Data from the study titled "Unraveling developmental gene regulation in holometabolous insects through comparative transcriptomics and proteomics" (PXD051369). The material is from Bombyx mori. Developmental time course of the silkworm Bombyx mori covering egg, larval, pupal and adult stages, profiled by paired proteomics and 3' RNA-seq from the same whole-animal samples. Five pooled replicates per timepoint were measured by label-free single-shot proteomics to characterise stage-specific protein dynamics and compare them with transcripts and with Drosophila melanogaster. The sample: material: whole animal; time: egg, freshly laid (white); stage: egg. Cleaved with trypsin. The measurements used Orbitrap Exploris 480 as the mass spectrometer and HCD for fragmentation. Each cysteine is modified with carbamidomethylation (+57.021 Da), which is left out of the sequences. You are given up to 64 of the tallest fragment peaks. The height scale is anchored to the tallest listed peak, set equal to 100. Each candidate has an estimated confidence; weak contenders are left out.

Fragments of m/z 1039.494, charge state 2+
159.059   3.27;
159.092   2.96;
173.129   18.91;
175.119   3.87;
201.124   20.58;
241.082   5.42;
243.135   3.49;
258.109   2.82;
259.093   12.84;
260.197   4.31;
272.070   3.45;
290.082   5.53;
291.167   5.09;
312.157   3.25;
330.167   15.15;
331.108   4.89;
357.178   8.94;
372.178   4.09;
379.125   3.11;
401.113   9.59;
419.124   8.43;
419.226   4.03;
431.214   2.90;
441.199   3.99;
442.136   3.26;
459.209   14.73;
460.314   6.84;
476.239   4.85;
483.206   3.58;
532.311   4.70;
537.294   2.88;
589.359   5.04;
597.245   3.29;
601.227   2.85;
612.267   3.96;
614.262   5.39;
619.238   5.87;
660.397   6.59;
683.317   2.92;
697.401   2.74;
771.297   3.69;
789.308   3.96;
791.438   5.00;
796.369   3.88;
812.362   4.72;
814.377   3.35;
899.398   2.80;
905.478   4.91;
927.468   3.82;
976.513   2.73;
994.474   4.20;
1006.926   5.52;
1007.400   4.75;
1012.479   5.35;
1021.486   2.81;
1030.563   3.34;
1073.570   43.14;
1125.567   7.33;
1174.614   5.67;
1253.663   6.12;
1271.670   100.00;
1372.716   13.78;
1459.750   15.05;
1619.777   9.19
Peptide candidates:
1. SLEECSTPTPANMAESLIK	0.99
Bonds covered: 15 of 18; Source protein: 27 kDa glycoprotein (Q8T113); Species: Bombyx mori; Residues the ladder does not order: S1-L2, S16-L17, I18-K19
Assignments: [(260.197, "y2"), (460.314, "y4"), (589.359, "y5"), (660.397, "y6"), (791.438, "y7"), (905.478, "y8"), (976.513, "y9"), (1073.570, "y10"), (537.294, "y10++"), (1174.614, "y11"), (1271.670, "y12"), (1372.716, "y13"), (1459.750, "y14"), (1619.777, "y15"), (201.124, "b2"), (330.167, "b3"), (459.209, "b4"), (619.238, "b5"), (1253.663, "y12-H2O"), (312.157, "b3-H2O"), (441.199, "b4-H2O"), (601.227, "b5-H2O"), (789.308, "b7-H2O"), (173.129, "a2"), (431.214, "a4"), (241.082, "int. EE-H2O"), (243.135, "int. LE"), (259.093, "int. EE"), (272.070, "int. EC-H2O"), (290.082, "int. EC"), (372.178, "int. LEE"), (401.113, "int. EEC-H2O"), (419.124, "int. EEC"), (614.262, "int. PANMAE")]